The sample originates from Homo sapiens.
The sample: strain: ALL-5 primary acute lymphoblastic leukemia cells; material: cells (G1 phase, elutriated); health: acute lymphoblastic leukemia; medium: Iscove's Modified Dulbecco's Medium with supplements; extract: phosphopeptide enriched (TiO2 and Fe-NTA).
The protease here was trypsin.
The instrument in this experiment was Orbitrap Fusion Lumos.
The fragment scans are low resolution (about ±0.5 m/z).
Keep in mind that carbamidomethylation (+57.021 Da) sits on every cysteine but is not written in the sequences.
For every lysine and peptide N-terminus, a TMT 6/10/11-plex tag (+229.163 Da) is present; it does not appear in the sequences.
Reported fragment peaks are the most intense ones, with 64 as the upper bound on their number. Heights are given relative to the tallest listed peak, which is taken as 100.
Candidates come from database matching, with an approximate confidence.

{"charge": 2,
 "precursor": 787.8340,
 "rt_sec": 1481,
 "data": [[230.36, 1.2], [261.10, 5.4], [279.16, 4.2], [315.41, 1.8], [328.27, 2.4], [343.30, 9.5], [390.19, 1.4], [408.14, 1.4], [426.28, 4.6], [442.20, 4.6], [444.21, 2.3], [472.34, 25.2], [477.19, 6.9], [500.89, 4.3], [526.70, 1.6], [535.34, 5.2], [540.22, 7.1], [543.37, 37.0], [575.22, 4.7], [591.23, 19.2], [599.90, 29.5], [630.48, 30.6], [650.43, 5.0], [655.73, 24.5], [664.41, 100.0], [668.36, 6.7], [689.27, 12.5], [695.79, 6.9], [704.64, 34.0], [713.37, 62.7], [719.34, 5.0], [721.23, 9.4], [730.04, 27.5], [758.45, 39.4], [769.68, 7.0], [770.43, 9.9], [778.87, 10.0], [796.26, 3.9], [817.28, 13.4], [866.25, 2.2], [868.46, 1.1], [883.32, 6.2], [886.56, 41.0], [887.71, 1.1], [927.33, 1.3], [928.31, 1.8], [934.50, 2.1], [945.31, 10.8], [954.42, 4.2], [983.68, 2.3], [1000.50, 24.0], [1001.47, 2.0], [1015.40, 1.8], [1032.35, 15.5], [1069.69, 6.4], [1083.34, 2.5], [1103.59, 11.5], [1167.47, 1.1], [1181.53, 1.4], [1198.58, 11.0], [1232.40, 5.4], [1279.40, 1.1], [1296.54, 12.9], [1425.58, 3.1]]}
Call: LEASQQNS[+79.9663]EEM
ID confidence: 0.99
Elemental formula: C57[13C]4H101N15[15N]O28PS; Calculated mass: 1573.6534 Da; Cleavages seen: 10 of 10; Protein: B-cell CLL/lymphoma 7 protein family member A (BCL7A, Q4VC05)
What each peak is: 279.16 -> y2; 408.14 -> y3; 575.22 -> y4; 689.27 -> y5; 817.28 -> y6; 945.31 -> y7; 1032.35 -> y8; 1103.59 -> y9; 1232.40 -> y10; 343.30 -> b1; 472.34 -> b2; 543.37 -> b3; 630.48 -> b4; 758.45 -> b5; 886.56 -> b6; 1000.50 -> b7; 1167.47 -> b8; 1296.54 -> b9; 1425.58 -> b10; 261.10 -> y2-H2O; 390.19 -> y3-H2O; 477.19 -> y4-H3PO4; 591.23 -> y5-H3PO4; 719.34 -> y6-H3PO4; 927.33 -> y7-H2O; 928.31 -> y7-NH3; 934.50 -> y8-H3PO4; 868.46 -> b6-H2O; 983.68 -> b7-NH3; 1069.69 -> b8-H3PO4; 1198.58 -> b9-H3PO4; 664.41 -> b10-H3PO4 2+; 444.21 -> a2; 778.87 -> precursor-H2O 2+; 887.71 -> b6 iso1; 1001.47 -> b7 iso1